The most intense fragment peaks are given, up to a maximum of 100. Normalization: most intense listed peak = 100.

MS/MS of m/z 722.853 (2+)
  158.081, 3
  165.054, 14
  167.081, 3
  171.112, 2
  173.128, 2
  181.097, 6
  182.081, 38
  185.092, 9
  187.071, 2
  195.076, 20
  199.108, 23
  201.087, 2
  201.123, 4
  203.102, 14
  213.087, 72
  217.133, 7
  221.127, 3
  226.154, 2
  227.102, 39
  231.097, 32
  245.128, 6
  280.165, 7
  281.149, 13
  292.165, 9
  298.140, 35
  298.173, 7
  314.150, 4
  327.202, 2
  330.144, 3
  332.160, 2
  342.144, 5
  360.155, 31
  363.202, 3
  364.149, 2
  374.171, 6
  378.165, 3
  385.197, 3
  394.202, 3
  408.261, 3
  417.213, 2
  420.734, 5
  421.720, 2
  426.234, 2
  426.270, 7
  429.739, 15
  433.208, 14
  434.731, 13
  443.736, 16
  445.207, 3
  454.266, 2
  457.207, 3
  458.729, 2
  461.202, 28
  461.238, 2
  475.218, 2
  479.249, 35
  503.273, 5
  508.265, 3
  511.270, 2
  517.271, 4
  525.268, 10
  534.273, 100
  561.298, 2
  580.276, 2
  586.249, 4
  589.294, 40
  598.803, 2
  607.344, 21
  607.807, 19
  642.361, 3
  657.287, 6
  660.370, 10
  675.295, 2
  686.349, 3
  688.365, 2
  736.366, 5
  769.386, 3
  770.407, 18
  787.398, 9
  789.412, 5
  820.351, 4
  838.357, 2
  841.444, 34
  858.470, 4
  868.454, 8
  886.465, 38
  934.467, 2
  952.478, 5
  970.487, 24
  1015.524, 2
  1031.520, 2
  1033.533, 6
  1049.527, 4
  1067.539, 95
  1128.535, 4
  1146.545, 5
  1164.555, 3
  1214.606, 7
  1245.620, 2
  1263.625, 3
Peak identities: 182.081 y1, 281.149 y2, 479.249 y4, 607.344 y5, 770.407 y6, 841.444 y7, 970.487 y8, 1067.539 y9, 534.273 y9²⁺, 1214.606 y10, 607.807 y10²⁺, 231.097 b2, 378.165 b3, 475.218 b4, 675.295 b6, 838.357 b7, 1164.555 b10, 1263.625 b11, 461.238 y4-H2O, 952.478 y8-H2O, 1049.527 y9-H2O, 525.268 y9-H2O²⁺, 598.803 y10-H2O²⁺, 213.087 b2-H2O, 360.155 b3-H2O, 457.207 b4-H2O, 586.249 b5-H2O, 657.287 b6-H2O, 820.351 b7-H2O, 1146.545 b10-H2O, 1245.620 b11-H2O, 203.102 a2, 171.112 internal-PT-CO, 173.128 internal-TV-CO, 181.097 internal-PT-H2O, 199.108 internal-PT, 201.087 internal-EA, 201.123 internal-TV, 217.133 internal-FP-CO, 226.154 internal-KP, 227.102 internal-PE, 245.128 internal-FP, 280.165 internal-PTV-H2O, 292.165 internal-YK, 298.140 internal-PEA, 298.173 internal-PTV, 327.202 internal-KPT, 363.202 internal-AYK, 364.149 internal-EAY, 374.171 internal-FPE, 426.270 internal-KPTV, 445.207 internal-FPEA, 461.202 internal-PEAY, 589.294 internal-PEAYK, 686.349 internal-PEAYKP
Possible sequences: {"ETFPEAYKPTVY": "99%"}
Formula: C69H97N13O21 | Explained intensity: 76% | Backbone bonds with an ion: 9 of 11 | Protein match: Rho-related GTP-binding protein RhoH (RHOH, Q15669)

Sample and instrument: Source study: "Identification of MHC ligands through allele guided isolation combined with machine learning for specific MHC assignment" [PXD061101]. This sample is of Homo sapiens origin. Conditions of this sample: strain: LP-1; material: cell line MHC class I immunopeptides; extract: 20% acetonitrile C18 elution. No protease was used to prepare these peptides. Fragmentation was carried out by HCD, with Q Exactive as the instrument.